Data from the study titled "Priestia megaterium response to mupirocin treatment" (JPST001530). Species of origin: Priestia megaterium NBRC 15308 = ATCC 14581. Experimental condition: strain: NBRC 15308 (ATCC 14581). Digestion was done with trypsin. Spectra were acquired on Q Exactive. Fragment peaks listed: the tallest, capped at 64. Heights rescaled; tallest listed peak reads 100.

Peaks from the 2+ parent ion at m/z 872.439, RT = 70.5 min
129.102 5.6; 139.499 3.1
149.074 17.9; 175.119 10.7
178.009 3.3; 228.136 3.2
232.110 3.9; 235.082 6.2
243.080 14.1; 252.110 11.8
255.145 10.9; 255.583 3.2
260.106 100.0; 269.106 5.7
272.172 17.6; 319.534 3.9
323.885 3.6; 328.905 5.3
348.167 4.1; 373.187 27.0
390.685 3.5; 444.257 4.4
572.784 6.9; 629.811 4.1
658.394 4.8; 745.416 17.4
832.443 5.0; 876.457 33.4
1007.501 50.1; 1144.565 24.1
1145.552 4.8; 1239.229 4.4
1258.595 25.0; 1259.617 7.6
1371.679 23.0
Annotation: 175.119 (y1), 272.172 (y2), 444.257 (y4), 658.394 (y6), 745.416 (y7), 876.457 (y8), 1007.501 (y9), 1144.565 (y10), 572.784 (y10++), 1258.595 (y11), 629.811 (y11++), 260.106 (b2), 373.187 (b3), 1371.679 (b12), 255.145 (y2-NH3), 243.080 (b2-NH3), 232.110 (a2), 228.136 (int. LN), 252.110 (int. NH), 269.106 (int. HM)
Proposed peptide: MQILNHMMSTIATPR
Confidence in the match: 99%
Mods: none | Share of listed intensity explained: 83% | Backbone bonds with an ion: 12 of 14 | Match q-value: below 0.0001 | Protein's organism: Priestia megaterium | Residues the ladder does not order: M1-Q2, T10-I11